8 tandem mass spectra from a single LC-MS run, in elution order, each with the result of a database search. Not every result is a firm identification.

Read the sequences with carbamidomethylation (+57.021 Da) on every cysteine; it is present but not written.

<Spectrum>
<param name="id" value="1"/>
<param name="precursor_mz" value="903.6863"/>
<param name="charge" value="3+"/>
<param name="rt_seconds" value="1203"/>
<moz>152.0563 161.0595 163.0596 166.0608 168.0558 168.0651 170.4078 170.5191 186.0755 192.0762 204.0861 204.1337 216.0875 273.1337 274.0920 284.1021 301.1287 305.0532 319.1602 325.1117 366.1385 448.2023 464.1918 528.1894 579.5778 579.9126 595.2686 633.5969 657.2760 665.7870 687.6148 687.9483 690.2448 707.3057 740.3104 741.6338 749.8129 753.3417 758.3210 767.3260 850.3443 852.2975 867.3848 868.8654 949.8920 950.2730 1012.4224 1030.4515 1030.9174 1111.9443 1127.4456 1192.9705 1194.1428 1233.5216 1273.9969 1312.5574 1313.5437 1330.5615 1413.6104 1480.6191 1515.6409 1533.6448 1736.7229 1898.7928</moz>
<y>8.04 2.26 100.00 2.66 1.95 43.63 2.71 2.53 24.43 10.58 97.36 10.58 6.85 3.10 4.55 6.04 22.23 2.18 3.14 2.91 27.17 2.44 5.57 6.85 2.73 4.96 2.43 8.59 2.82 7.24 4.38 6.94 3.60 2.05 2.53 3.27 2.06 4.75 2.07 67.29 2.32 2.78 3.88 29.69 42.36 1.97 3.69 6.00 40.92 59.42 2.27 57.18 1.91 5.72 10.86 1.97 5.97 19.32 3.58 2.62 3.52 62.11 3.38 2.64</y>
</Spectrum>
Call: YHYN[Glycan:HexNAc2Hex6]GTFEDGK
Posterior probability: 0.90
Modifications: an N-glycan of composition HexNAc2Hex6 on N4; Measured neutral mass: 2708.037 Da
Peak identities: y2 (204.1337) | y3 (319.1602) | y4 (448.2023) | y5 (595.2686) | y7 (753.3417) | y8 (867.3848) | y9 (1030.4515) | b2 (301.1287) | b3 (464.1918) | b8 (1012.4224) | b9 (1127.4456) | y8-NH3 (850.3443) | a2 (273.1337) | HexNAc-2H2O (168.0651) | HexNAc-H2O (186.0755) | HexNAc (204.0861) | HexHexNAc (366.1385) | Hex2HexNAc (528.1894) | Y2+++ (579.5778) | Y3+++ (633.5969) | Y0++ (665.7870) | Y4+++ (687.6148) | Y5+++ (741.6338) | Y1++ (767.3260) | Y2++ (868.8654) | Y3++ (949.8920) | Y4++ (1030.9174) | Y5++ (1111.9443) | Y0 (1330.5615) | Y1 (1533.6448) | Y2 (1736.7229) | Y3 (1898.7928) | Y2+++ isotope (579.9126) | Y4+++ isotope (687.9483)

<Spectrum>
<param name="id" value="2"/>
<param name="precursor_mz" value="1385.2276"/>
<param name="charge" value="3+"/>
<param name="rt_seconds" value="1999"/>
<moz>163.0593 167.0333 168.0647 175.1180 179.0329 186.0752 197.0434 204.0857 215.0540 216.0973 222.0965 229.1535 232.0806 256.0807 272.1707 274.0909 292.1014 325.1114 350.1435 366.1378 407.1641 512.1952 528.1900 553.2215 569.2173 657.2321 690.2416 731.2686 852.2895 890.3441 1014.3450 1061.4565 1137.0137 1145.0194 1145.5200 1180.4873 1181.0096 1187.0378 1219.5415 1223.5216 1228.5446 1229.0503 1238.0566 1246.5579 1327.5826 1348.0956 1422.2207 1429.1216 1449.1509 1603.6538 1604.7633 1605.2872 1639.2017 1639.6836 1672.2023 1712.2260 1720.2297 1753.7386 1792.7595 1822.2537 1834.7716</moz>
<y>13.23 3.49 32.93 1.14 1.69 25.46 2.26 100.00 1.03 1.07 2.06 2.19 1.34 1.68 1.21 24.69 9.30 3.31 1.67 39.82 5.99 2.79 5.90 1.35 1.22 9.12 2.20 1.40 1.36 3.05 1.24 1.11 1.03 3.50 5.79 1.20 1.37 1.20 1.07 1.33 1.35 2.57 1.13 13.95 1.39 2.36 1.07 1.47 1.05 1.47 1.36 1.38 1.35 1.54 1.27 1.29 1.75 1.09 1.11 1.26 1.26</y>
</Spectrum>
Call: not identified
Measured neutral mass: 4152.661 Da

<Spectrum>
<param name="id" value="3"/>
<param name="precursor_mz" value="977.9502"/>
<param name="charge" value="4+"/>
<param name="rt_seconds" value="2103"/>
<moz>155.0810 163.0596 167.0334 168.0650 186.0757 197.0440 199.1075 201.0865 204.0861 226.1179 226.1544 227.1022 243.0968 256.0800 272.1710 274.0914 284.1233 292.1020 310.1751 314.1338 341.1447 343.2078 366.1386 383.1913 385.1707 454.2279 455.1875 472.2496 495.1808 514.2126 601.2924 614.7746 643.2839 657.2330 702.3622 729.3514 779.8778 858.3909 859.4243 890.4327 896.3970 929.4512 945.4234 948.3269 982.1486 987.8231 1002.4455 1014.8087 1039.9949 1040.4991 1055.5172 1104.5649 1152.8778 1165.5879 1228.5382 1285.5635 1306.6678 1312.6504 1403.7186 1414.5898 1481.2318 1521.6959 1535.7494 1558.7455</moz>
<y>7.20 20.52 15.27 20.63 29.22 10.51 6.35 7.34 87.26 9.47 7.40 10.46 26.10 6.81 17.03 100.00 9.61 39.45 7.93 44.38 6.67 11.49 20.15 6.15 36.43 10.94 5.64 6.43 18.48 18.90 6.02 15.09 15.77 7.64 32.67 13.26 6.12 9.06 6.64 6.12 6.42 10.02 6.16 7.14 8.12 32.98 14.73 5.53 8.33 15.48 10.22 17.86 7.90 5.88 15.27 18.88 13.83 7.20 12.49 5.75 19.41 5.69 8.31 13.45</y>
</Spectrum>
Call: unassigned
Measured neutral mass: 3907.772 Da

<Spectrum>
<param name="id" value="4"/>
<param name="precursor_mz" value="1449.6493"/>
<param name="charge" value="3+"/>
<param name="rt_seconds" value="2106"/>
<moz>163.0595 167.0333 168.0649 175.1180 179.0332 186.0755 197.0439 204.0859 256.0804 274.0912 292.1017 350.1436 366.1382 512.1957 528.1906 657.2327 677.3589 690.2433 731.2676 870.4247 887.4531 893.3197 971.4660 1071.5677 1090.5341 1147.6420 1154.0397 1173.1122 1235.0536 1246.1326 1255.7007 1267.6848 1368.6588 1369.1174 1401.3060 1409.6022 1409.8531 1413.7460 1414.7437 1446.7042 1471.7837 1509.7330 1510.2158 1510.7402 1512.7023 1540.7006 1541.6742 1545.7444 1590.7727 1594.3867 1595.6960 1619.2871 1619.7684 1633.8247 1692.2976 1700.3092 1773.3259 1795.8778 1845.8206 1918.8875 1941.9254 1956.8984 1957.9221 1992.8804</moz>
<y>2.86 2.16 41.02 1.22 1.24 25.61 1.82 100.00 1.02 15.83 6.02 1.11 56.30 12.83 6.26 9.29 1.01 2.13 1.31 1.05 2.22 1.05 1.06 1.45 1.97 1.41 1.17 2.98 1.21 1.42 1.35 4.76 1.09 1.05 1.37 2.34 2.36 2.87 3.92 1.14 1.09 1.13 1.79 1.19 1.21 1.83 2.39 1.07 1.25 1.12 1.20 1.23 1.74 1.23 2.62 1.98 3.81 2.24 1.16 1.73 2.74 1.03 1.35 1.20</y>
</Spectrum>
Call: no reliable match
Measured neutral mass: 4345.926 Da

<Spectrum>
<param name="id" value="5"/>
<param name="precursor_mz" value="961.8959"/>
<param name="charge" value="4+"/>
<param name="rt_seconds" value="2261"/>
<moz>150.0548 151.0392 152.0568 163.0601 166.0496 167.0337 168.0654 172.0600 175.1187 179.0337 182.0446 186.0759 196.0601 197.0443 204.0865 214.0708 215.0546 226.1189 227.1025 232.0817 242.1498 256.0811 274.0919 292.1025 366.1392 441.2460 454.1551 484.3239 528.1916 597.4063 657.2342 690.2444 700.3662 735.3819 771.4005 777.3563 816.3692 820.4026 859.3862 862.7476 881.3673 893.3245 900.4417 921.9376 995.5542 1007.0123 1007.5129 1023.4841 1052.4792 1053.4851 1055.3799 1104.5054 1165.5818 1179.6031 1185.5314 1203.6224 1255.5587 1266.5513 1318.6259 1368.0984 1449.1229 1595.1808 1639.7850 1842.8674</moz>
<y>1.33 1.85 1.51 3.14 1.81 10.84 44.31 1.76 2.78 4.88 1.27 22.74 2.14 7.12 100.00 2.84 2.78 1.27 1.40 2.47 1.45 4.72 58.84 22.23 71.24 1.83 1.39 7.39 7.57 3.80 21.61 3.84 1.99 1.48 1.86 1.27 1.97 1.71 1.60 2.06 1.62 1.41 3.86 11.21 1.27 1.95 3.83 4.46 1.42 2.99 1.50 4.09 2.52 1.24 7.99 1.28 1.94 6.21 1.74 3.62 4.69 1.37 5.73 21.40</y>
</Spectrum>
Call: AGLQAFFQVQECN[Glycan:HexNAc4Hex5NeuAc2]K
Posterior probability: 0.90
Modifications: an N-glycan of composition HexNAc4Hex5NeuAc2 on N13; Measured neutral mass: 3843.554 Da
Peak identities: y6 (777.3563) | y8 (1052.4792) | b3 (242.1498) | b5 (441.2460) | b7 (735.3819) | HexNAc-2H2O (168.0654) | HexNAc-H2O (186.0759) | HexNAc (204.0865) | NeuAc-H2O (274.0919) | NeuAc (292.1025) | HexHexNAc (366.1392) | Hex2HexNAc (528.1916) | HexHexNAcNeuAc (657.2342) | Y0++ (820.4026) | Y1++ (921.9376) | Y2++ (1023.4841) | Y3++ (1104.5054) | Y4++ (1185.5314) | Y5++ (1266.5513) | Y0 (1639.7850) | Y1 (1842.8674)

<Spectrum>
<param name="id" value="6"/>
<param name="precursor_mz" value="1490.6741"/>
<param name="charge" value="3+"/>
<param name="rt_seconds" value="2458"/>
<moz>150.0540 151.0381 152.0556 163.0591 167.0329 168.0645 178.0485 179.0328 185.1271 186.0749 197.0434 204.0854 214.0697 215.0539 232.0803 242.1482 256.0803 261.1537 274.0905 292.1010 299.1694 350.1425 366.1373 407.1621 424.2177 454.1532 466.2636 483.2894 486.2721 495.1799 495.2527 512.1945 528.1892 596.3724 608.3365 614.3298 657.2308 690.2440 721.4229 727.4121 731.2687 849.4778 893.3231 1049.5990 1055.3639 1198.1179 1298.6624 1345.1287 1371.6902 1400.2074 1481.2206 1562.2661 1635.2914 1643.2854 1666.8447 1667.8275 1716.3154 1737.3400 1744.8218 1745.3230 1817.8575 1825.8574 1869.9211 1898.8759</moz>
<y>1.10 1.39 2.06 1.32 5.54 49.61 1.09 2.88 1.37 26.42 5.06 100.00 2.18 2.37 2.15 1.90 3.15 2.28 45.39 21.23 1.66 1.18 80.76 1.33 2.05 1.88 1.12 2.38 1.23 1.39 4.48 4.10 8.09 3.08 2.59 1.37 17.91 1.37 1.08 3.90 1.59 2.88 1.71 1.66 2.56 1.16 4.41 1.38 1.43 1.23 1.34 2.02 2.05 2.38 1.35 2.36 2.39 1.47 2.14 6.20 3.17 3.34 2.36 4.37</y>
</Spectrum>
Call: AIIQGLMPDQNYTVQIIAYNK carrying about 2077 Da of N-glycan of unsettled composition
Posterior probability: 0.90
Measured neutral mass: 4469.000 Da
Peak identities: y2 (261.1537) | y3 (424.2177) | y4 (495.2527) | y5 (608.3365) | y6 (721.4229) | y7 (849.4778) | y9 (1049.5990) | y14 (1666.8447) | b2 (185.1271) | b5 (483.2894) | b6 (596.3724) | b7 (727.4121) | b5-NH3 (466.2636) | HexNAc-2H2O (168.0645) | HexNAc-H2O (186.0749) | HexNAc (204.0854) | HexHexNAc (366.1373) | HexHexNAcFuc (512.1945) | Hex2HexNAc (528.1892) | Y1++ (1298.6624) | Y1+Fuc++ (1371.6902) | Y2++ (1400.2074) | Y3++ (1481.2206) | Y4++ (1562.2661) | Y5++ (1643.2854) | IQ internal (242.1482) | IQG internal (299.1694)

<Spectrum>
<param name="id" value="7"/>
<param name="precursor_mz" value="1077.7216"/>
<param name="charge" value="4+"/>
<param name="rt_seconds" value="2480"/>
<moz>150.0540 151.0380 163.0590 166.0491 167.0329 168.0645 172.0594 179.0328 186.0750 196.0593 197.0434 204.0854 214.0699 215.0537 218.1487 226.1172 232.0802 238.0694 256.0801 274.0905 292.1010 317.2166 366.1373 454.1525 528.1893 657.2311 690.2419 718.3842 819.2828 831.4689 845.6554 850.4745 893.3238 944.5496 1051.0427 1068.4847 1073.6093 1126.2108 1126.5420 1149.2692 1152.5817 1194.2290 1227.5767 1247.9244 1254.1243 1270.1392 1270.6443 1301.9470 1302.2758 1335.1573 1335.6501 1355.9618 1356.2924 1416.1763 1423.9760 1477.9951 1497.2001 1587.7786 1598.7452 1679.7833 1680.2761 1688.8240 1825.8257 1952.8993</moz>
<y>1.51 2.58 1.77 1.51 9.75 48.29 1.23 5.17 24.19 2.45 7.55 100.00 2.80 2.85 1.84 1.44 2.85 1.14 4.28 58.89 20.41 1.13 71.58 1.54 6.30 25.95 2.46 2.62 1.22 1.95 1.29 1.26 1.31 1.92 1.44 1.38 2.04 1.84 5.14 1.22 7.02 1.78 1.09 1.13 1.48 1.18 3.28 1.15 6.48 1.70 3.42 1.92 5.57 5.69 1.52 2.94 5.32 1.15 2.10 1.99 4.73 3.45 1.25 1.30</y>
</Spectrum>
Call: VLSN[Glycan:HexNAc4Hex5NeuAc2]NSDANLELINTWVAK via the M+2 peak
Posterior probability: 0.90
Modifications: an N-glycan of composition HexNAc4Hex5NeuAc2 on N4; Measured neutral mass: 4306.857 Da (M+2 peak)
Peak identities: y2 (218.1487) | y3 (317.2166) | y6 (718.3842) | y7 (831.4689) | y8 (944.5496) | HexNAc-2H2O (168.0645) | HexNAc-H2O (186.0750) | HexNAc (204.0854) | NeuAc-H2O (274.0905) | NeuAc (292.1010) | HexHexNAc (366.1373) | Hex2HexNAc (528.1893) | HexHexNAcNeuAc (657.2311) | Y0++ (1051.0427) | Y1++ (1152.5817) | Y2++ (1254.1243) | Y3++ (1335.1573) | Y4++ (1416.1763) | Y5++ (1497.2001) | Y3++ isotope (1335.6501)

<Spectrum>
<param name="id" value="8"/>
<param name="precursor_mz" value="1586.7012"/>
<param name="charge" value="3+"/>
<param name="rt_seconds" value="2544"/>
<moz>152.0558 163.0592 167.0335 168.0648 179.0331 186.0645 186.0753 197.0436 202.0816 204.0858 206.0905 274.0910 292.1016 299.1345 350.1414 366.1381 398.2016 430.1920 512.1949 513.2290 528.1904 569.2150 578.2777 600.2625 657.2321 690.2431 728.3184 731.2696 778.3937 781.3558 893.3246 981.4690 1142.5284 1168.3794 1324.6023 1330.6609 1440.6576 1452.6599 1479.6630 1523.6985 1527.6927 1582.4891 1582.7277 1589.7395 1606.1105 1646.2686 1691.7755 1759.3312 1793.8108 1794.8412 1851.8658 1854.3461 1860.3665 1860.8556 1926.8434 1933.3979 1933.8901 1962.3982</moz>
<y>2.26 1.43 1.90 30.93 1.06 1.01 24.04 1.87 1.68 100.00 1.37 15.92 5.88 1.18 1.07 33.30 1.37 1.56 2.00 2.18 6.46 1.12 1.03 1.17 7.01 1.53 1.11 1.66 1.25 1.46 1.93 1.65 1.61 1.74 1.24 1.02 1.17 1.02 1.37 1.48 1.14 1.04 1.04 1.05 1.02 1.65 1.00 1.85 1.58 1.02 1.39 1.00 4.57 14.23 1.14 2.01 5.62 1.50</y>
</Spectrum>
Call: SNLDPSNVDSLFYAAQASQALSGCEISISNETK plus an N-glycan near 1241 Da; its composition is open
Posterior probability: 0.90
Measured neutral mass: 4757.082 Da
Peak identities: y5 (578.2777) | y7 (778.3937) | y12 (1324.6023) | y17 (1794.8412) | b2 (202.0816) | b4 (430.1920) | b7 (728.3184) | b11 (1142.5284) | b13 (1452.6599) | b14 (1523.6985) | HexNAc-2H2O (168.0648) | HexNAc-H2O (186.0753) | HexNAc (204.0858) | HexHexNAc (366.1381) | HexHexNAcFuc (512.1949) | Hex2HexNAc (528.1904) | Y1++ (1860.3665) | Y1+Fuc++ (1933.3979) | PSN internal (299.1345) | PSNV internal (398.2016) | PSNVD internal (513.2290) | PSNVDS internal (600.2625) | Y1++ isotope (1860.8556) | Y1+Fuc++ isotope (1933.8901)

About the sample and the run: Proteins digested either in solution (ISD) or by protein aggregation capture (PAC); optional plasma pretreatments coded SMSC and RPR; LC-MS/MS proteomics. The protein sample was treated with trypsin for digestion. Fragmentation: HCD.